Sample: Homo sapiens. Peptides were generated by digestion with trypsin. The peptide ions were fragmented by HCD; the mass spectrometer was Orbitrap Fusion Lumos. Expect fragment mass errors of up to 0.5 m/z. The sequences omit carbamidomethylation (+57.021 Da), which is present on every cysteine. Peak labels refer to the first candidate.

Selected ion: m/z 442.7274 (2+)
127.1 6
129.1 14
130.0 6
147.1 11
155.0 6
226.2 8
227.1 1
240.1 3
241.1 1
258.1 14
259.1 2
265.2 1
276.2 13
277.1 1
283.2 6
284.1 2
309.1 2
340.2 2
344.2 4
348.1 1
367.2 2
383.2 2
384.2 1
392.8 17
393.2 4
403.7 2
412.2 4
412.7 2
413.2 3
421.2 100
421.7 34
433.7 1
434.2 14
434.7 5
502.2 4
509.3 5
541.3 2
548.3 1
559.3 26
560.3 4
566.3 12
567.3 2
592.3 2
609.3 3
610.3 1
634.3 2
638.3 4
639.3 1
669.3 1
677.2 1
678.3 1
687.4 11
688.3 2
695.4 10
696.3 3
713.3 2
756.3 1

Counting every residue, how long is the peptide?
The peptide is 8 residues long.

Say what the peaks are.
{"y1-H2O": 129.1, "y1": 147.1, "y2-H2O": 258.1, "y2": 276.2, "y6(2+)": 344.2, "y7(2+)": 392.8, "y4": 502.2, "y5": 559.3, "y5+i": 560.3, "b6": 609.3, "b6+i": 610.3, "y6": 687.4, "y6+i": 688.3}

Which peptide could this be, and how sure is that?
[Carbamyl]-GPKGPEEK
ID confidence: probable, 90%
Lower-ranked matches: none found

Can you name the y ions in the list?
y1, y2, y4, y5, y6 and y7.

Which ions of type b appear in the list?
b6.